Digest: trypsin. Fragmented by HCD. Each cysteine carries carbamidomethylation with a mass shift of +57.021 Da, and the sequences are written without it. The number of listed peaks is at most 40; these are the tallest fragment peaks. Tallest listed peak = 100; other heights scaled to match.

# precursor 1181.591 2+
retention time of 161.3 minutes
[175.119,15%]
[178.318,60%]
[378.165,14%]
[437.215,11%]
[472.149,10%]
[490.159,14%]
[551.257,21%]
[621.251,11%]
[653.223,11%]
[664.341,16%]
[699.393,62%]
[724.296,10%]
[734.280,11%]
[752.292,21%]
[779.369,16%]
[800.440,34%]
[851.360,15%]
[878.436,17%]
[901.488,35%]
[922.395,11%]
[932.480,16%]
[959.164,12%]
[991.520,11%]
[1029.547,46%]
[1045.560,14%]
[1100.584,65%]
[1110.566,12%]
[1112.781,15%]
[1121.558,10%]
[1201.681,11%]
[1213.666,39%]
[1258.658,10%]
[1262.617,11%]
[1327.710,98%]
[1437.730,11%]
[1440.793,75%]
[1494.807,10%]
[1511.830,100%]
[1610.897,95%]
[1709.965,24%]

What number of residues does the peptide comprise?
A total of 21 residues.

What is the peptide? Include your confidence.
AMGDDYVVALNLAQTTPQWLR
Certainty: high
Next best: n/a

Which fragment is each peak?
175.119 y(1), 378.165 internal DYV, 472.149 b(5)-18, 490.159 b(5), 653.223 b(6), 699.393 y(5), 724.296 a(7), 734.280 b(7)-18, 752.292 b(7), 800.440 y(6), 851.360 b(8), 901.488 y(7), 922.395 b(9), 1029.547 y(8), 1100.584 y(9), 1213.666 y(10), 1262.617 b(12), 1327.710 y(11), 1440.793 y(12), 1494.807 y(13)-17, 1511.830 y(13), 1610.897 y(14), 1709.965 y(15)

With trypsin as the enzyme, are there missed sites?
Zero.